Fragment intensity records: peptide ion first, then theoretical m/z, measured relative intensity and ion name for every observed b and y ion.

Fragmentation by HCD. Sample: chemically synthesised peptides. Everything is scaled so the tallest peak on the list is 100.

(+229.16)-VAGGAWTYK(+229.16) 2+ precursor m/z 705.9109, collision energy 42
329.239 100% <b(1)>
376.276 76% <y(1)>
400.276 41% <b(2)>
457.297 21% <b(3)>
514.319 52% <b(4)>
539.339 49% <y(2)>
585.356 64% <b(5)>
640.387 46% <y(3)>
771.435 22% <b(6)>
826.466 18% <y(4)>
872.483 15% <b(7)>
897.503 5% <y(5)>
954.525 5% <y(6)>
1011.546 13% <y(7)>
1035.546 3% <b(8)>
1082.583 18% <y(8)>

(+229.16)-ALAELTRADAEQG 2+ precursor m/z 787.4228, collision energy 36
204.098 11% <y(2)>
301.207 68% <b(1)>
333.140 2% <y(3)>
404.178 1% <y(4)>
414.291 38% <b(2)>
485.328 29% <b(3)>
492.806 19% <b(7)²⁺>
528.324 4% <b(8)²⁺>
585.838 100% <b(9)²⁺>
614.371 50% <b(4)>
621.356 10% <b(10)²⁺>
685.878 37% <b(11)²⁺>
727.455 34% <b(5)>
746.343 5% <y(7)>
749.907 19% <b(12)²⁺>
828.503 14% <b(6)>
847.390 7% <y(8)>
960.474 16% <y(9)>
1089.517 11% <y(10)>
1160.554 21% <y(11)>
1170.668 2% <b(9)>
1241.705 1% <b(10)>
1273.638 17% <y(12)>
1370.748 3% <b(11)>

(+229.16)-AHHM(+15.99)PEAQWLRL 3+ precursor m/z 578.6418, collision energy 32
288.166 100% <b(3)²⁺>
301.207 7% <b(1)>
361.684 100% <b(4)²⁺>
401.287 3% <y(3)>
410.210 1% <b(5)²⁺>
438.266 66% <b(2)>
474.732 8% <b(6)²⁺>
506.782 34% <y(8)²⁺>
510.250 3% <b(7)²⁺>
574.279 5% <b(8)²⁺>
575.325 31% <b(3)>
580.300 7% <y(9)²⁺>
587.366 9% <y(4)>
648.830 8% <y(10)²⁺>
667.319 1% <b(9)²⁺>
715.425 8% <y(5)>
722.361 12% <b(4)>
786.462 22% <y(6)>
915.505 7% <y(7)>
1012.557 81% <y(8)>
1159.593 3% <y(9)>

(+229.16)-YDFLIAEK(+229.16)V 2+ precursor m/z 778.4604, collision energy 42
393.234 19% <b(1)>
475.344 24% <y(2)>
508.260 100% <b(2)>
604.387 14% <y(3)>
655.329 58% <b(3)>
675.424 29% <y(4)>
719.921 2% <b(8)²⁺>
768.413 54% <b(4)>
788.508 13% <y(5)>
881.497 25% <b(5)>
901.592 5% <y(6)>
952.534 12% <b(6)>
1048.660 5% <y(7)>
1081.577 6% <b(7)>
1163.687 2% <y(8)>

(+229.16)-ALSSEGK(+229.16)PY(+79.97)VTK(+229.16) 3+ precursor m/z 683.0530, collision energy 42
301.207 100% <b(1)>
376.276 62% <y(1)>
414.291 53% <b(2)>
458.741 26% <y(5)²⁺>
477.323 54% <y(2)>
501.323 30% <b(3)>
566.342 73% <b(7)²⁺>
576.392 25% <y(3)>
588.355 17% <b(4)>
614.869 3% <b(8)²⁺>
637.370 8% <y(6)²⁺>
665.880 11% <y(7)²⁺>
717.398 26% <b(5)>
730.402 2% <y(8)²⁺>
736.384 6% <b(9)²⁺>
773.918 5% <y(9)²⁺>
774.419 20% <b(6)>
785.918 2% <b(10)²⁺>
817.434 8% <y(10)²⁺>
819.422 8% <y(4)>
873.976 4% <y(11)²⁺>
916.474 66% <y(5)>
1131.677 5% <b(7)>

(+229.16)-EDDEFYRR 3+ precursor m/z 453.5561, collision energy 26
175.119 12% <y(1)>
247.645 2% <y(3)²⁺>
321.180 36% <y(4)²⁺>
331.220 2% <y(2)>
359.213 3% <b(1)>
385.701 100% <y(5)²⁺>
443.214 41% <y(6)²⁺>
474.240 25% <b(2)>
494.283 3% <y(3)>
500.728 4% <y(7)²⁺>
589.267 60% <b(3)>
592.775 12% <b(7)²⁺>
718.309 22% <b(4)>
865.378 3% <b(5)>

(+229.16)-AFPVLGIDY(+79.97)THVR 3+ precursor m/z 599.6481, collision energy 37
175.119 14% <y(1)>
274.187 7% <y(2)>
301.207 13% <b(1)>
378.165 2% <y(5)²⁺>
411.246 7% <y(3)>
435.679 8% <y(6)²⁺>
448.276 100% <b(2)>
492.221 4% <y(7)²⁺>
512.294 9% <y(4)>
520.732 4% <y(8)²⁺>
545.328 10% <b(3)>
577.274 1% <y(9)²⁺>
644.397 69% <b(4)>
755.324 17% <y(5)>
757.481 8% <b(5)>
814.502 19% <b(6)>
870.351 37% <y(6)>
983.435 7% <y(7)>
1040.456 32% <y(8)>
1153.540 10% <y(9)>

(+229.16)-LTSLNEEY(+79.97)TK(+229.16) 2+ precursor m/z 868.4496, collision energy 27
343.254 100% <b(1)>
376.276 48% <y(1)>
444.302 62% <b(2)>
477.323 24% <y(2)>
531.334 35% <b(3)>
644.418 47% <b(4)>
720.353 27% <y(3)>
758.461 30% <b(5)>
849.396 23% <y(4)>
887.504 31% <b(6)>
978.438 9% <y(5)>
1016.546 20% <b(7)>
1092.481 32% <y(6)>
1205.565 10% <y(7)>
1259.576 9% <b(8)>
1292.597 21% <y(8)>
1360.624 8% <b(9)>
1393.645 30% <y(9)>

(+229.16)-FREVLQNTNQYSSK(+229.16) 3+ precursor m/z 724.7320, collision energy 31
331.695 8% <b(3)²⁺>
376.276 18% <y(1)>
381.229 4% <b(4)²⁺>
421.234 2% <y(5)²⁺>
437.771 6% <b(5)²⁺>
463.308 31% <y(2)>
501.800 18% <b(6)²⁺>
550.340 94% <y(3)>
558.822 24% <b(7)²⁺>
609.346 27% <b(8)²⁺>
649.831 2% <y(9)²⁺>
666.367 47% <b(9)²⁺>
706.373 4% <y(10)²⁺>
713.403 100% <y(4)>
730.396 78% <b(10)²⁺>
761.451 4% <b(4)>
811.928 33% <b(11)²⁺>
841.462 27% <y(5)>
855.444 14% <b(12)²⁺>
874.535 8% <b(5)>
898.479 4% <y(13)²⁺>
898.960 6% <b(13)²⁺>
955.505 27% <y(6)>
1002.593 10% <b(6)>
1056.552 10% <y(7)>
1116.636 10% <b(7)>
1170.595 6% <y(8)>
1217.684 6% <b(8)>
1298.654 2% <y(9)>
1331.727 12% <b(9)>
1459.786 4% <b(10)>

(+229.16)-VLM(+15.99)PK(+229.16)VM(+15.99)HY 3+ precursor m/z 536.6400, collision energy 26
182.081 4% <y(1)>
319.140 51% <y(2)>
329.239 4% <b(1)>
442.323 9% <b(2)>
466.175 17% <y(3)>
510.281 14% <y(6)²⁺>
522.338 45% <b(5)²⁺>
565.244 6% <y(4)>
571.872 73% <b(6)²⁺>
589.358 11% <b(3)>
645.390 100% <b(7)²⁺>
713.919 13% <b(8)²⁺>
1019.555 4% <y(6)>

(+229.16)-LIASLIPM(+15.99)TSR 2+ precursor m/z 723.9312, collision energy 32
175.119 20% <y(1)>
262.151 9% <y(2)>
343.254 89% <b(1)>
363.199 3% <y(3)>
456.338 63% <b(2)>
527.375 34% <b(3)>
607.287 24% <y(5)>
614.407 20% <b(4)>
720.371 9% <y(6)>
727.492 49% <b(5)>
833.455 8% <y(7)>
840.576 100% <b(6)>
920.487 19% <y(8)>
991.524 44% <y(9)>
1104.608 44% <y(10)>

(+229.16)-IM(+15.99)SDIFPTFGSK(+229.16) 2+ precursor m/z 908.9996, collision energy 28
343.254 46% <b(1)>
376.276 23% <y(1)>
463.308 11% <y(2)>
490.290 13% <b(2)>
506.787 2% <y(7)²⁺>
520.329 29% <y(3)>
577.322 6% <b(3)>
667.398 15% <y(4)>
692.349 44% <b(4)>
768.445 6% <y(5)>
805.433 26% <b(5)>
865.498 100% <y(6)>
952.501 41% <b(6)>
1012.567 28% <y(7)>
1125.651 25% <y(8)>
1150.602 2% <b(8)>
1240.677 5% <y(9)>
1297.670 3% <b(9)>
1327.710 5% <y(10)>
1474.745 5% <y(11)>